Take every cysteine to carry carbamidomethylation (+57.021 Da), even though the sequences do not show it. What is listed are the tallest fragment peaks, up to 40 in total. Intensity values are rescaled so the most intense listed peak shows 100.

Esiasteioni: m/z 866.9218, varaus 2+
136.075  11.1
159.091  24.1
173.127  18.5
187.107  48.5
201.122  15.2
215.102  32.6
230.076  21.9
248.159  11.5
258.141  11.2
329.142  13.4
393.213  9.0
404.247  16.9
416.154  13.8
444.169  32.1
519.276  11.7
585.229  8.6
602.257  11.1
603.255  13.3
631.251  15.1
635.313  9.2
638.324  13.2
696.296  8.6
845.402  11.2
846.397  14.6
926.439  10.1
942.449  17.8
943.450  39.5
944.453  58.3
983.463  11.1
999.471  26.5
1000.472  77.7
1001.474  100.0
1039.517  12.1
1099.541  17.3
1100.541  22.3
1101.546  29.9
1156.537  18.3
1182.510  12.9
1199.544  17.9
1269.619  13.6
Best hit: SIGYLCTEK(carb)SNVYR (outside chance)
Neutral mass: 1731.829 Da
Assigned peaks: {"136.075": "imm(Y)", "173.127": "a2+", "201.122": "b2+", "258.141": "b3+", "638.324": "y5+", "1039.517": "y8+", "1182.510": "y9-NH3+", "1199.544": "y9+"}

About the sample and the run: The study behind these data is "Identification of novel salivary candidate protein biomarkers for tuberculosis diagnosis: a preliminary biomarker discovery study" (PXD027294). The material is from Homo sapiens. Sample details: material: saliva. The digest was prepared with trypsin. The mass spectrometer used was Q Exactive, with HCD as the fragmentation method.